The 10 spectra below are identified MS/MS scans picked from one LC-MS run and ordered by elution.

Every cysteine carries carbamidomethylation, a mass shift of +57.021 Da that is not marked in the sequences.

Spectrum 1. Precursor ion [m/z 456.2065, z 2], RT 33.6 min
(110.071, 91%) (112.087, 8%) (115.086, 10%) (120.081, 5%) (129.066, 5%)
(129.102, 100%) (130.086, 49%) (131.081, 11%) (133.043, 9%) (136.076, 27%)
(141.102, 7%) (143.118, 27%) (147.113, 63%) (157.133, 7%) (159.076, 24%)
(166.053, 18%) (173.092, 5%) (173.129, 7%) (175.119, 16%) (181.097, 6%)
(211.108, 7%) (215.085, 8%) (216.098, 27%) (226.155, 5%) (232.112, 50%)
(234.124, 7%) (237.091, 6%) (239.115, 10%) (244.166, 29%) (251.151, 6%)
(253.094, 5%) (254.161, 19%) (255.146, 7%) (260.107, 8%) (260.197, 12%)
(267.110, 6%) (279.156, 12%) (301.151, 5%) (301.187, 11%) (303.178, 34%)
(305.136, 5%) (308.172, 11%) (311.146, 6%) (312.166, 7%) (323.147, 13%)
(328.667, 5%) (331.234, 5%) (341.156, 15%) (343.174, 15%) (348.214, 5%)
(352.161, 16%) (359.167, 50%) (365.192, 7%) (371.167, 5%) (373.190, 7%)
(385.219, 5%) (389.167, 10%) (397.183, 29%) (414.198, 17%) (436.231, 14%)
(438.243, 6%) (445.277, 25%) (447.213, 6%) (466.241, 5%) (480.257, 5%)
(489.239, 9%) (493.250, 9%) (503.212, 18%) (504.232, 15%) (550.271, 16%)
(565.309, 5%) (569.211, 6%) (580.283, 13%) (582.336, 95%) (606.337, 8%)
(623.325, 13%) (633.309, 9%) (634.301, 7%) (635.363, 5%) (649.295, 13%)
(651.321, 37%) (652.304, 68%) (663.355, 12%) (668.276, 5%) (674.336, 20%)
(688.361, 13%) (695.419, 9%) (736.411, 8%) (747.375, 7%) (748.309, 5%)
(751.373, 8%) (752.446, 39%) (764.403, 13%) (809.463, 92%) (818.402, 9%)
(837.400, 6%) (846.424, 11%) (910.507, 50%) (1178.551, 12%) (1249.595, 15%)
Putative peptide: CVYADQR
Conf.: 0.90
Next best: none close
Chemical formula: C37H58N12O13S
Stretches of unproven order: A4-D5
Peak identities: 112.09 (imm(R-NH3)), 133.04 (a1), 136.08 (imm(Y)), 175.12 (y1), 232.11 (a2), 260.11 (b2), 303.18 (y2), 489.24 (y4), 634.30 (y5-H2O), 652.30 (y5), 751.37 (y6)
Further peaks fit a co-eluting peptide: TGGIHNALK (2+, m/z 455.76): 147.11 (y1), 159.08 (b2), 216.10 (b3), 260.20 (y2), 331.23 (y3), 445.28 (y4), 466.24 (b5), 580.28 (b6), 582.34 (y5), 651.32 (b7), 695.42 (y6), 752.45 (y7), 764.40 (b8), 809.46 (y8)

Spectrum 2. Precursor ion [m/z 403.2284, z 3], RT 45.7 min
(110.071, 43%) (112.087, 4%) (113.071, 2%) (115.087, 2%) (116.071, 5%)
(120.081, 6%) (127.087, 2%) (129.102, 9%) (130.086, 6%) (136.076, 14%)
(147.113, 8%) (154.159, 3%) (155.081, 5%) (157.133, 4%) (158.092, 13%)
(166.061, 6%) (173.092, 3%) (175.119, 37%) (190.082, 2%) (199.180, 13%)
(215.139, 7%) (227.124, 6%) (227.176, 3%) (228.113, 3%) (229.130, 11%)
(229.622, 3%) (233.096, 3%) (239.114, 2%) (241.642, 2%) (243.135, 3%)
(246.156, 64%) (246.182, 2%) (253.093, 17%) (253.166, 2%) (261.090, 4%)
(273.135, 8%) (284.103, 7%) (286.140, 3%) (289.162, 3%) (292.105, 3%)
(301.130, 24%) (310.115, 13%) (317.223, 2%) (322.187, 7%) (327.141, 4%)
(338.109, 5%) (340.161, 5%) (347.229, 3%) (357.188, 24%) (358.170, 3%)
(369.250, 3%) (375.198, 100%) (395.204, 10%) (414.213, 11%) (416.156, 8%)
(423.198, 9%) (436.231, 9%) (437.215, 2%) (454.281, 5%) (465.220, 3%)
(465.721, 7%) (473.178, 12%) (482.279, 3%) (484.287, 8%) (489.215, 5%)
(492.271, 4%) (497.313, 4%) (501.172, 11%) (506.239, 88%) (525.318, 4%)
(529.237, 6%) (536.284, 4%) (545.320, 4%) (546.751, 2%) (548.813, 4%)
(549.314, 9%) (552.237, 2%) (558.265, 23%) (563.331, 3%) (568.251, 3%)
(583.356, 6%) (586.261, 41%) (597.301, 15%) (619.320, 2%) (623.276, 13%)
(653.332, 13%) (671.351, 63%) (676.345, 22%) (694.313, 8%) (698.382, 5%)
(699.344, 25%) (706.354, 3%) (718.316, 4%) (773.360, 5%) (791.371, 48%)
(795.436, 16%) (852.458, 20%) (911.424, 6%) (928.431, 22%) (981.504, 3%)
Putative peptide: ILEGPDVHTVK
Conf.: 0.90
Next best: none close
Chemical formula: C54H90N14O17
Stretches of unproven order: none
Peak identities: 110.07 (imm(H)), 129.10 (y1-H2O), 130.09 (y1-NH3), 147.11 (y1), 199.18 (a2), 227.18 (b2), 246.18 (y2), 347.23 (y3), 484.29 (y4), 583.36 (y5), 698.38 (y6), 795.44 (y7), 852.46 (y8), 981.50 (y9)
Further peaks fit a co-eluting peptide: LYHDGLMEAR (3+, m/z 402.20): 175.12 (y1), 246.16 (y2), 375.20 (y3), 414.21 (b3), 506.24 (y4), 529.24 (b4), 586.26 (b5), 619.32 (y5), 676.35 (y6), 699.34 (b6), 791.37 (y7), 928.43 (y8)

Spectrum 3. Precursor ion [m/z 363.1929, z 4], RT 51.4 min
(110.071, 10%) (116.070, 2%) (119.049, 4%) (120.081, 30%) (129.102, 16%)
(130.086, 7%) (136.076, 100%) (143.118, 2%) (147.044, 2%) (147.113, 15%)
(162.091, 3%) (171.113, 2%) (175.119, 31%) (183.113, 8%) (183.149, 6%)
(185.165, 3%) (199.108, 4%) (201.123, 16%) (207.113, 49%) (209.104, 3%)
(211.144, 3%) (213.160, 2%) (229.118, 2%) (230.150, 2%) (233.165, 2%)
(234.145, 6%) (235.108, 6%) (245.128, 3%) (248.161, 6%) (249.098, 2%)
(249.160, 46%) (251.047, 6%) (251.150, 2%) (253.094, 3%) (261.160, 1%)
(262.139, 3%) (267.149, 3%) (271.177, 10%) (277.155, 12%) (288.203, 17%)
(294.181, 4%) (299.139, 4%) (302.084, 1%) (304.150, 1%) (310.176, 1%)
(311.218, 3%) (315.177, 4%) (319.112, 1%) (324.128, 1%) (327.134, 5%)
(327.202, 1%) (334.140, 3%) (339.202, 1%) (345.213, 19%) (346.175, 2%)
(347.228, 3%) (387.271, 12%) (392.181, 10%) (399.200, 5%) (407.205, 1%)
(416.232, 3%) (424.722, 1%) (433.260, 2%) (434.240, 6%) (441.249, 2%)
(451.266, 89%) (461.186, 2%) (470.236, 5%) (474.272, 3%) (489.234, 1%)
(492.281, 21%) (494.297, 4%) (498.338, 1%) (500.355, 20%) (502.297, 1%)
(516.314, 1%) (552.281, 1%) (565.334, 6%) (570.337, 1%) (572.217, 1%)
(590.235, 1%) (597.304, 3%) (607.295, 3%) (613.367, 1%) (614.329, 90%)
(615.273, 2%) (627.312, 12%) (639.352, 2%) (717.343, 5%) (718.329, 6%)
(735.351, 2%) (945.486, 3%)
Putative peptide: YLDLPLQHAHDK
Conf.: 0.99
Next best: none close
Chemical formula: C66H100N18O19
Stretches of unproven order: Y1-L2
Peak identities: 110.07 (imm(H)), 129.10 (y1-H2O), 130.09 (y1-NH3), 136.08 (imm(Y)), 147.11 (y1), 249.16 (a2), 262.14 (y2), 277.16 (b2), 304.15 (y5++), 324.13 (int. AHD), 339.20 (int. PLQ), 392.18 (b3), 399.20 (y3), 424.72 (y7++), 461.19 (int. HAHD), 470.24 (y4), 607.30 (y5), 717.34 (y6-H2O), 718.33 (y6-NH3), 735.35 (y6), 945.49 (y8)

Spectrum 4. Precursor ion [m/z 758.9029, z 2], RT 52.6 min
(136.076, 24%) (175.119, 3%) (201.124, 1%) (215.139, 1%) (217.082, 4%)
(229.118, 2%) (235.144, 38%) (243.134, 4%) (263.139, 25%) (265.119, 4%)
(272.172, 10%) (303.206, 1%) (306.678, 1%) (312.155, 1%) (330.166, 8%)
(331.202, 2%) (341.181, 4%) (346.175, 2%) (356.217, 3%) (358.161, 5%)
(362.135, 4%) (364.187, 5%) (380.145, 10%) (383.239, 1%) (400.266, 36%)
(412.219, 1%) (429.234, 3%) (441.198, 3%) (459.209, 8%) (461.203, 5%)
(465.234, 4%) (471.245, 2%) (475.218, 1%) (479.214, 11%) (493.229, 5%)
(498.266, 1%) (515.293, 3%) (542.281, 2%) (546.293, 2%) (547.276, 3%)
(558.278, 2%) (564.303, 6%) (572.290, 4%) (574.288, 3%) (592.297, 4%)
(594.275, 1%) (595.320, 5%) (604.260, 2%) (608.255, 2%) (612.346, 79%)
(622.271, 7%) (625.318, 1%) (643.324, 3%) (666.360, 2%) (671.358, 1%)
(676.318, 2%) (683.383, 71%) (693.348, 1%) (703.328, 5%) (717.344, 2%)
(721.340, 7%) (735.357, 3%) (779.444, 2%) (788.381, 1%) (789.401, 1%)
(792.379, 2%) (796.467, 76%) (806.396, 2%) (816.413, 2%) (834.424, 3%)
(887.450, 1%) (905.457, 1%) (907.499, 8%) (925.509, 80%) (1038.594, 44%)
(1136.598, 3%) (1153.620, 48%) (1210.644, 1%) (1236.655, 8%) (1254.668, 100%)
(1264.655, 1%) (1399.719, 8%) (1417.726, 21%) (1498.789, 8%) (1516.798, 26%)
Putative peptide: VYTDLELAPDKPR
Conf.: 0.99
Next best: none close
Chemical formula: C68H109N17O22
Stretches of unproven order: none
Peak identities: 136.08 (imm(Y)), 175.12 (y1), 201.12 (int. DL-CO), 215.14 (int. LE-CO), 217.08 (int. TD), 229.12 (int. DL), 235.14 (a2), 243.13 (int. LE), 263.14 (b2), 265.12 (int. YT), 272.17 (y2), 312.16 (int. TDL-H2O), 330.17 (int. TDL), 341.18 (int. PDK), 346.18 (b3-H2O), 356.22 (int. LEL), 358.16 (int. DLE), 362.14 (int. YTD-H2O), 364.19 (b3), 380.15 (int. YTD), 383.24 (y3-NH3), 400.27 (y3), 412.22 (int. APDK), 459.21 (int. TDLE), 461.20 (b4-H2O), 471.25 (int. DLEL), 479.21 (b4), 493.23 (int. YTDL), 498.27 (y4-NH3), 515.29 (y4), 564.30 (a5), 574.29 (b5-H2O), 592.30 (b5), 595.32 (y5-NH3), 612.35 (y5), 666.36 (y6-NH3), 683.38 (y6), 693.35 (a6), 703.33 (b6-H2O), 721.34 (b6), 779.44 (y7-NH3), 796.47 (y7), 816.41 (b7-H2O), 834.42 (b7), 887.45 (b8-H2O), 905.46 (b8), 907.50 (y8-H2O), 925.51 (y8), 1038.59 (y9), 1136.60 (y10-NH3), 1153.62 (y10), 1236.66 (y11-H2O), 1254.67 (y11), 1399.72 (y12-H2O), 1417.73 (y12), 1516.80 (precursor)

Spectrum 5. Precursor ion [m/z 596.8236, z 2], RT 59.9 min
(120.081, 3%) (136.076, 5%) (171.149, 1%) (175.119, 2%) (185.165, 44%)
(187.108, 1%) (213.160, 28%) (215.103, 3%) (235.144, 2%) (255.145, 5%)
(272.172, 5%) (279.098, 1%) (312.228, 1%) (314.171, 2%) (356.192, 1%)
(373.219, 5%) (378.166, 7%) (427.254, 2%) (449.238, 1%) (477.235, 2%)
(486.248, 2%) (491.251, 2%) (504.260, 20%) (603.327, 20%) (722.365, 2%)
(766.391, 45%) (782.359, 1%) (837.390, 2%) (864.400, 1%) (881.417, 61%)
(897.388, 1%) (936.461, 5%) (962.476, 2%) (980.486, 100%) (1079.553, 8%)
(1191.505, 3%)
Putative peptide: LVVDYVMTPR
Conf.: 0.99
Next best: none close
Chemical formula: C54H89N13O15S
Stretches of unproven order: none
Peak identities: 136.08 (imm(Y)), 175.12 (y1), 185.17 (a2), 187.11 (int. VD-CO), 213.16 (b2), 215.10 (int. VD), 255.15 (y2-NH3), 272.17 (y2), 279.10 (int. DY), 312.23 (b3), 314.17 (int. VVD), 356.19 (y3-NH3), 373.22 (y3), 378.17 (int. VDY), 427.25 (b4), 477.24 (int. VVDY), 486.25 (y4-H2O), 504.26 (y4), 603.33 (y5), 766.39 (y6), 881.42 (y7), 962.48 (y8-H2O), 980.49 (y8), 1079.55 (y9)

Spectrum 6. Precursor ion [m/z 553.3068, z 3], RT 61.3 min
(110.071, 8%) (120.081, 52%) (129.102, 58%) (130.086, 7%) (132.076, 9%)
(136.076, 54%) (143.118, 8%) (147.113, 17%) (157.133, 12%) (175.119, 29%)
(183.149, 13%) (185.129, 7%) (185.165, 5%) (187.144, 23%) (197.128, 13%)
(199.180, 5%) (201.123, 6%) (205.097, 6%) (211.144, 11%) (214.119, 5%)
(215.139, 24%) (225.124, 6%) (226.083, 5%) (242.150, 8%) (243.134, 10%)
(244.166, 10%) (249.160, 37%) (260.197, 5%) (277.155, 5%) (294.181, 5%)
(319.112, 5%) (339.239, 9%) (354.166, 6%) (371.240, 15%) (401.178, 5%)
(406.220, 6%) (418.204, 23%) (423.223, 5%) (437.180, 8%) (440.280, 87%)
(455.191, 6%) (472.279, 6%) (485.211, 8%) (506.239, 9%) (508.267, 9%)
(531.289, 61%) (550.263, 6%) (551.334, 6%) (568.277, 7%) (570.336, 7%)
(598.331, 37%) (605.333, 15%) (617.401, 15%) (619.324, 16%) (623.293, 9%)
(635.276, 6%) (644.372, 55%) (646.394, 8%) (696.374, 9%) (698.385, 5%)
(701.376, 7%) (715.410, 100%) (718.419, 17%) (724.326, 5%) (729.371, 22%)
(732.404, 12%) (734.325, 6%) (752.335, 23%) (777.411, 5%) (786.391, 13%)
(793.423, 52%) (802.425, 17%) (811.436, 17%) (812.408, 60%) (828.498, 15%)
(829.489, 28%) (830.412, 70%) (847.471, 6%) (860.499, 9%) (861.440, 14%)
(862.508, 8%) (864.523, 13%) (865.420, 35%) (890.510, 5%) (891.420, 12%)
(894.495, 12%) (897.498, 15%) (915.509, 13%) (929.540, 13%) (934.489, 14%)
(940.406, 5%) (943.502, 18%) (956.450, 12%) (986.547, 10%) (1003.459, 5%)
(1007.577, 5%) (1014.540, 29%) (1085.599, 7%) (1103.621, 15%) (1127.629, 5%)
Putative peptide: LRAQEMTIALLQDR
Conf.: 0.99
Next best: none close
Chemical formula: C70H124N22O22S
Stretches of unproven order: L1-E5, Q12-D13
Peak identities: 175.12 (y1), 401.18 (y3-NH3), 418.20 (y3), 531.29 (y4), 570.34 (a5), 598.33 (b5), 644.37 (y5), 698.39 (y6-NH3), 701.38 (a6), 715.41 (y6), 729.37 (b6), 802.43 (a7), 812.41 (b7-H2O), 828.50 (y7), 830.41 (b7), 915.51 (a8), 929.54 (y8), 943.50 (b8), 986.55 (a9), 1014.54 (b9), 1127.63 (b10)
Further peaks fit a co-eluting peptide: NQLEDFWR (2+, m/z 554.26): 508.27 (y3), 623.29 (y4), 752.34 (y5), 865.42 (y6)

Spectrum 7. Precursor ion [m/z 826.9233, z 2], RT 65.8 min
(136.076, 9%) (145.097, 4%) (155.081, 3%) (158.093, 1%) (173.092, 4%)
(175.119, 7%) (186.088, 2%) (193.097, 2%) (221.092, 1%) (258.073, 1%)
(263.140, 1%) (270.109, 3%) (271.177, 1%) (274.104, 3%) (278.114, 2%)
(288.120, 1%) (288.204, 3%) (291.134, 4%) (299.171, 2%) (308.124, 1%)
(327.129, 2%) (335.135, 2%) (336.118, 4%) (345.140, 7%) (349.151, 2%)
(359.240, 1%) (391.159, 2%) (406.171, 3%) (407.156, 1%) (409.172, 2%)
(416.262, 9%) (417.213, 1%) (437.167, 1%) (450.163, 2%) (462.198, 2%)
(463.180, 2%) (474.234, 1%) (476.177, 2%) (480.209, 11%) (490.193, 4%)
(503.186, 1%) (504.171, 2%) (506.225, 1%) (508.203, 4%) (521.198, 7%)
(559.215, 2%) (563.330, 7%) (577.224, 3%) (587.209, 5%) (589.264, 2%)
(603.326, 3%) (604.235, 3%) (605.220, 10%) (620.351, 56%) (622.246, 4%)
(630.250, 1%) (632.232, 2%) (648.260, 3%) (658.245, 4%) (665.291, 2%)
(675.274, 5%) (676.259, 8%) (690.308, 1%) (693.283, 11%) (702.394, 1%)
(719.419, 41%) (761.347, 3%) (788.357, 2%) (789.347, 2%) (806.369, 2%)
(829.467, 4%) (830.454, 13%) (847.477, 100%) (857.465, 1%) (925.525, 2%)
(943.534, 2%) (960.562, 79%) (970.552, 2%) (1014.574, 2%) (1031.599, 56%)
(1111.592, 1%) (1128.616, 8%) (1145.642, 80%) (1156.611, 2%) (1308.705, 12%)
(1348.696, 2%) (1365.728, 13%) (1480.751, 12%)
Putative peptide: ATDGYNAIQVGFGALR
Conf.: 0.99
Next best: none close
Chemical formula: C73H113N21O23
Stretches of unproven order: A1-T2
Peak identities: 136.08 (imm(Y)), 145.10 (a2), 155.08 (b2-H2O), 158.09 (y1-NH3), 173.09 (b2), 175.12 (y1), 186.09 (int. NA), 193.10 (int. GY-CO), 221.09 (int. GY), 270.11 (b3-H2O), 271.18 (y2-NH3), 274.10 (int. TDG), 278.11 (int. YN), 288.12 (b3), 288.20 (y2), 299.17 (int. NAI), 327.13 (b4-H2O), 335.14 (int. GYN), 336.12 (int. DGY), 345.14 (b4), 349.15 (int. YNA), 359.24 (y3), 406.17 (int. GYNA), 416.26 (y4), 437.17 (int. TDGY), 450.16 (int. DGYN), 480.21 (a5), 490.19 (b5-H2O), 508.20 (b5), 563.33 (y5), 603.33 (y6-NH3), 604.24 (b6-H2O), 605.22 (b6-NH3), 620.35 (y6), 622.25 (b6), 665.29 (a7), 675.27 (b7-H2O), 676.26 (b7-NH3), 693.28 (b7), 702.39 (y7-NH3), 719.42 (y7), 788.36 (b8-H2O), 789.35 (b8-NH3), 806.37 (b8), 830.45 (y8-NH3), 847.48 (y8), 943.53 (y9-NH3), 960.56 (y9), 1014.57 (y10-NH3), 1031.60 (y10), 1128.62 (y11-NH3), 1145.64 (y11), 1308.71 (y12), 1348.70 (y13-NH3), 1365.73 (y13), 1480.75 (y14)

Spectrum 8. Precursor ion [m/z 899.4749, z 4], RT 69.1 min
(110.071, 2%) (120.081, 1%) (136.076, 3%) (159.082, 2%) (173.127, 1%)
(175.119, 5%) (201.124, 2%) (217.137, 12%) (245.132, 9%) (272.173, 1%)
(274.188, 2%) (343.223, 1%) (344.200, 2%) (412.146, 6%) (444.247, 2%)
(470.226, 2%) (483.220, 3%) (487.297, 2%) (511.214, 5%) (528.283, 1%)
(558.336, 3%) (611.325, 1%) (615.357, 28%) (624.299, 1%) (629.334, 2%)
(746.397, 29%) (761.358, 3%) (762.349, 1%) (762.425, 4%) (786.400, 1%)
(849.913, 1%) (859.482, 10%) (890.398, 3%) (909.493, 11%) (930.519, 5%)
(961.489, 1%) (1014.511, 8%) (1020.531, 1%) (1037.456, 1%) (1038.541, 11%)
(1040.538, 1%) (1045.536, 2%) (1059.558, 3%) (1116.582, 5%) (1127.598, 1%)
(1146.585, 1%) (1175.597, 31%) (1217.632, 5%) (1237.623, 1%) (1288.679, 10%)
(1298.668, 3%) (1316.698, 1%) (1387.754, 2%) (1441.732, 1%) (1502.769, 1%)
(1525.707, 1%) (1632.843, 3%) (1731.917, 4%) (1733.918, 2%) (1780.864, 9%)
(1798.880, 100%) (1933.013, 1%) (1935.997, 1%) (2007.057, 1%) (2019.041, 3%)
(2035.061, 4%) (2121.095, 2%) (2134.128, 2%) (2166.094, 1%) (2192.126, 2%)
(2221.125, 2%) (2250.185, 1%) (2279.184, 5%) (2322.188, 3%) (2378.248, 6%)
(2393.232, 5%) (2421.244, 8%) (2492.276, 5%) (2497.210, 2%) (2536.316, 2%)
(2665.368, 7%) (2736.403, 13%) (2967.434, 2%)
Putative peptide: MIVTTTPNIDGRKIQNYYGIVTGEAIMGANVVR
Conf.: 0.90
Next best: none close
Chemical formula: C157H260N44O48S2
Stretches of unproven order: M1-I2, T4-G19, N30-V31
Peak identities: 136.08 (imm(Y)), 175.12 (y1), 217.14 (a2), 245.13 (b2), 274.19 (y2), 344.20 (b3), 487.30 (y4), 528.28 (b5-H2O), 558.34 (y5), 615.36 (y6), 629.33 (b6-H2O), 746.40 (y7), 859.48 (y8), 930.52 (y9), 1059.56 (y10), 1116.58 (y11), 1217.63 (y12), 1316.70 (y13), 1632.84 (y16-NH3), 2166.09 (b19), 2279.18 (b20), 2378.25 (b21), 2536.32 (b23), 2665.37 (b24), 2736.40 (b25)

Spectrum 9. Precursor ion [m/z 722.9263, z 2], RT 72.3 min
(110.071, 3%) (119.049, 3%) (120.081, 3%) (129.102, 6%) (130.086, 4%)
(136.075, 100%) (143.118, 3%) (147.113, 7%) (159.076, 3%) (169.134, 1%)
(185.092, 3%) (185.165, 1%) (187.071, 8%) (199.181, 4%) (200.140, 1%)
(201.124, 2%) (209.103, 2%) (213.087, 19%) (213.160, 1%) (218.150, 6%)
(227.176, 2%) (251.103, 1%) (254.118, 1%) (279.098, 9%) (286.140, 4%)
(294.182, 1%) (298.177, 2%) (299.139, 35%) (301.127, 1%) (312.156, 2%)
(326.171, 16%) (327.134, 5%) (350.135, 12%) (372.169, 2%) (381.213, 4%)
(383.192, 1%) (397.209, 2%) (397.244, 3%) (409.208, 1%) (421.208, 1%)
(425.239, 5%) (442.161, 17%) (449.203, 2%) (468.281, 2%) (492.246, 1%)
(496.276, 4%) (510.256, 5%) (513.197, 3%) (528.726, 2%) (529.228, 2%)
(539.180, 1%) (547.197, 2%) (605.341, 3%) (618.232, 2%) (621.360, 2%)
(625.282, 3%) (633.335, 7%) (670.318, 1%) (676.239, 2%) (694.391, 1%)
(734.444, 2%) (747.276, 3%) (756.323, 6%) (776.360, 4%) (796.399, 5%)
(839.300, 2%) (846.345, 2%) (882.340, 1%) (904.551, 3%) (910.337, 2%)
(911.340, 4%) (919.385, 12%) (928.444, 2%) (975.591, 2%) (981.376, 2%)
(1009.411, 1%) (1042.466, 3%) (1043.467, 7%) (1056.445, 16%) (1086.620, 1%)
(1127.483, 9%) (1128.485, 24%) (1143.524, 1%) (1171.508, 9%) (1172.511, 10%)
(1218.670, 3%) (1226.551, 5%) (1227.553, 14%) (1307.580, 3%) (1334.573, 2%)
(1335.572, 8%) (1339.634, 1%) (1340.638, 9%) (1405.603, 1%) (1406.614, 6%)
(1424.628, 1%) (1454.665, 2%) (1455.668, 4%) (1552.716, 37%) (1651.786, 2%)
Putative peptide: ILDQAGIILVDFK
Conf.: 0.90
Next best: none close
Chemical formula: C68H113N15O19
Stretches of unproven order: D3-Q4, G6-I7, L9-V10
Peak identities: 120.08 (imm(F)), 129.10 (y1-H2O), 130.09 (y1-NH3), 147.11 (y1), 199.18 (a2), 227.18 (b2), 294.18 (y2), 409.21 (y3), 621.36 (y5), 734.44 (y6), 904.55 (y8), 975.59 (y9), 1086.62 (y10-NH3), 1218.67 (y11)
Further peaks fit a co-eluting peptide: YYDAVPDIVAHYMDEYAK (3+, m/z 721.66): 218.15 (y2), 327.13 (b2), 381.21 (y3), 442.16 (b3), 510.26 (y4), 513.20 (b4), 625.28 (y5), 756.32 (y6), 919.39 (y7), 1056.45 (y8), 1127.48 (y9), 1226.55 (y10), 1339.63 (y11), 1454.67 (y12)

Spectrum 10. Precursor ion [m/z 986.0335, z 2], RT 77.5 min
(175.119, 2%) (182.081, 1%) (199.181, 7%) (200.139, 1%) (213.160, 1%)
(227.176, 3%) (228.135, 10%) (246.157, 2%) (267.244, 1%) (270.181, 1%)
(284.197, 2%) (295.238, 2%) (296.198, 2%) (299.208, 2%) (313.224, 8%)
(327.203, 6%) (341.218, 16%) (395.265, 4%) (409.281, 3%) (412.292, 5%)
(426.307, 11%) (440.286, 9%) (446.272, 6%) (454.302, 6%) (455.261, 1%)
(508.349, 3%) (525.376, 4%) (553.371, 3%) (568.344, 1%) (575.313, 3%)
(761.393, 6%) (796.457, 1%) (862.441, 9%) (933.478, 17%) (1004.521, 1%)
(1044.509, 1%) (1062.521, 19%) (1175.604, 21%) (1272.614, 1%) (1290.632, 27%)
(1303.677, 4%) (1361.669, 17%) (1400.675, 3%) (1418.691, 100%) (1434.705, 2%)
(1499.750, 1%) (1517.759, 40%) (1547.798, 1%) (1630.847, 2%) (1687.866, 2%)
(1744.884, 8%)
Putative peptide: LLGGLVGADLEATWESIAR
Conf.: 0.99
Next best: none close
Chemical formula: C88H143N23O28
Stretches of unproven order: S16-I17
Peak identities: 175.12 (y1), 199.18 (a2), 213.16 (int. LV), 227.18 (b2), 228.14 (int. LGG), 246.16 (y2), 270.18 (int. GLV), 284.20 (b3), 313.22 (a4), 327.20 (int. GGLV), 341.22 (b4), 426.31 (a5), 446.27 (y4), 454.30 (b5), 525.38 (a6), 553.37 (b6), 575.31 (y5), 761.39 (y6), 796.46 (b9), 862.44 (y7), 933.48 (y8), 1044.51 (y9-H2O), 1062.52 (y9), 1175.60 (y10), 1272.61 (y11-H2O), 1290.63 (y11), 1361.67 (y12), 1400.68 (y13-H2O), 1418.69 (y13), 1499.75 (y14-H2O), 1517.76 (y14), 1630.85 (y15), 1687.87 (y16), 1744.88 (y17)

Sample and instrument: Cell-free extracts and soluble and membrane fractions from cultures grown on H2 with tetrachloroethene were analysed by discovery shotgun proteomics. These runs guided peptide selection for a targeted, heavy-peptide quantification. The protease used was trypsin. Spectrometer: Orbitrap Exploris 480.